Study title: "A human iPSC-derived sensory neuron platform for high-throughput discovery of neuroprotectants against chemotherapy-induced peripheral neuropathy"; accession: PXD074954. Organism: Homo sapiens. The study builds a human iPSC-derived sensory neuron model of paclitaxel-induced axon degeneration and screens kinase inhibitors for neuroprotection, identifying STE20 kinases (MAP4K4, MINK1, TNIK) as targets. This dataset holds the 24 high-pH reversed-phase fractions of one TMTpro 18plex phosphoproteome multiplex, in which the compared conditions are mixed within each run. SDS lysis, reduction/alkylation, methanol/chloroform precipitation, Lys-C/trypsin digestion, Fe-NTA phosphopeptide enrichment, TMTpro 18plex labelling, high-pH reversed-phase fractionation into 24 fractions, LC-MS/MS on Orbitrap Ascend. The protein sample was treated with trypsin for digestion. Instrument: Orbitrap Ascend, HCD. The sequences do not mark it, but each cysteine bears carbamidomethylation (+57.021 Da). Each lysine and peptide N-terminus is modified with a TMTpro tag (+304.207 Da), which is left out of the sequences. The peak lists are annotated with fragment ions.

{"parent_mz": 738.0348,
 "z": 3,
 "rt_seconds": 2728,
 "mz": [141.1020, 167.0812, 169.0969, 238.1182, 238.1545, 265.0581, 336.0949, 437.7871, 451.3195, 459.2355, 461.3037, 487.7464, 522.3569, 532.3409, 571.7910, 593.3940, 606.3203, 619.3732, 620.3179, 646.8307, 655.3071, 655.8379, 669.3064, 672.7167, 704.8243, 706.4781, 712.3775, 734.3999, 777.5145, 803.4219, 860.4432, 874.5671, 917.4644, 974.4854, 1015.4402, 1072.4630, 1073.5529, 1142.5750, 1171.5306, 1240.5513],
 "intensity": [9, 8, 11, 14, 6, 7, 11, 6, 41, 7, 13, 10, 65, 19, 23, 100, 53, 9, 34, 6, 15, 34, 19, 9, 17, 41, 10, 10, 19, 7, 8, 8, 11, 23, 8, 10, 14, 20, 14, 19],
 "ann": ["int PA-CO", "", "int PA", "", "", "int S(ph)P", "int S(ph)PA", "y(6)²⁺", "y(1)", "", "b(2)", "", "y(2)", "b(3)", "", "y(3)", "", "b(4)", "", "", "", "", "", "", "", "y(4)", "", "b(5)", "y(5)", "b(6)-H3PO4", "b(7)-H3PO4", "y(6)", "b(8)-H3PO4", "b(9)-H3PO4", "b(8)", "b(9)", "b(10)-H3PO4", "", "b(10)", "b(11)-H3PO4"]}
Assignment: GVASDS(ph)GGGVS(ph)PALAAK, 0.99
Chemical formula: C76[13C]14H154N20[15N]4O35P2 | Theoretical neutral mass: 2211.0835 Da | Intensity explained: 63% | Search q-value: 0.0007 | Residues whose order the peaks leave open: G1-V2, S6-G8